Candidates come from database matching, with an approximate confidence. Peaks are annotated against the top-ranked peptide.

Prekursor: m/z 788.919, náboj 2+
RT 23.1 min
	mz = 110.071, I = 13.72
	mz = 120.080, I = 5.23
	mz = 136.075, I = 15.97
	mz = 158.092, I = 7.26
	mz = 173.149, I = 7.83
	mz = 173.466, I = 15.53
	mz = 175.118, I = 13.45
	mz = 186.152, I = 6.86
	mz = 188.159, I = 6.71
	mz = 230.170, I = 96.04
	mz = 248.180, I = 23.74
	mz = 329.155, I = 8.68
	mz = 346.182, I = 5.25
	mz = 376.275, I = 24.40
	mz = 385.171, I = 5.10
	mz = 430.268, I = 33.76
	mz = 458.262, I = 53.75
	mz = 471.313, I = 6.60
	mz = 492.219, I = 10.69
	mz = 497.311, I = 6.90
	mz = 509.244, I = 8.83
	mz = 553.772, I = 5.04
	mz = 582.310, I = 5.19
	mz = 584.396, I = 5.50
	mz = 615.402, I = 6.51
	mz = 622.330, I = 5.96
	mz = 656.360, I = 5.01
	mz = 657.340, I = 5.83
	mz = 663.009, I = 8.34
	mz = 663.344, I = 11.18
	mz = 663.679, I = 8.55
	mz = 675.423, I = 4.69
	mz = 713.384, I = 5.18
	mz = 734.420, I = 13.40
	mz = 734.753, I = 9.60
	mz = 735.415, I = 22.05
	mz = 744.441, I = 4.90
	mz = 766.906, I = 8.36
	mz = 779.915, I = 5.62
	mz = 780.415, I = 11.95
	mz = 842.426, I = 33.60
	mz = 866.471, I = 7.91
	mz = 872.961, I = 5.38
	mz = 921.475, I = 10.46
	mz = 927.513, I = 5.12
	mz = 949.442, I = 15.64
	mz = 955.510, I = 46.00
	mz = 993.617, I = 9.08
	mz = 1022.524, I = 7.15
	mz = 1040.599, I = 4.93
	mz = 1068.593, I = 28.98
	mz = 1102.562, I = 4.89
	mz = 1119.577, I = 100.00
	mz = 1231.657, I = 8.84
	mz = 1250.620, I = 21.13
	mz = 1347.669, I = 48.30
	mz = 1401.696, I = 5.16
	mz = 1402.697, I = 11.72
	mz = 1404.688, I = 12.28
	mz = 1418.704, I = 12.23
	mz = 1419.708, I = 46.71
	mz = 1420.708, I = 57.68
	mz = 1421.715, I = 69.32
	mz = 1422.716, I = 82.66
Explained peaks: imm Y (136.075); y1-17 (158.092); y1 (175.118); intact tag (230.170); y4-17 (329.155); y4 (346.182); internal PTGE (385.171); a2 (430.268); b2 (458.262); y5-17 (492.219); y5 (509.244); y6 (622.330); b4 (656.360); b5 (713.384); y7 (735.415); prec-18(2+) (779.915); b6 (842.426); y9 (921.475); a7 (927.513); b7 (955.510); y10 (1022.524); a8 (1040.599); b8 (1068.593); y11 (1119.577); b9 (1231.657); y12 (1250.620)
Top hit: [TMT6plex]-PMPTGELIYGGGR (99%)
Modifications: a TMT 6/10/11-plex tag on the N-terminus | Monoisotopic mass: 1575.8282 Da | Intensity explained: 48% | Bond coverage: 10 of 12 | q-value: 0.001 | From protein: FAD dependent oxidoreductase domain-containing protein (CTHT_0051260, G0SDC2) | Residues: 348-360 | Neutral mass: 1575.823 Da | Residues the ladder does not order: none

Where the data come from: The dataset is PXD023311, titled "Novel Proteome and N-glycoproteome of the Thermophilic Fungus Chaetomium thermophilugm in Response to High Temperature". Species of origin: Thermochaetoides thermophila. Experimental condition: strain: CGMCC 3.17990; material: mycelium; medium: CCM medium; time: 3 days growth; temperature: 30, 50 and 55 °C mixed in one TMT set; fraction: 13. Cleaved with trypsin. Acquisition: HCD on Q Exactive Plus.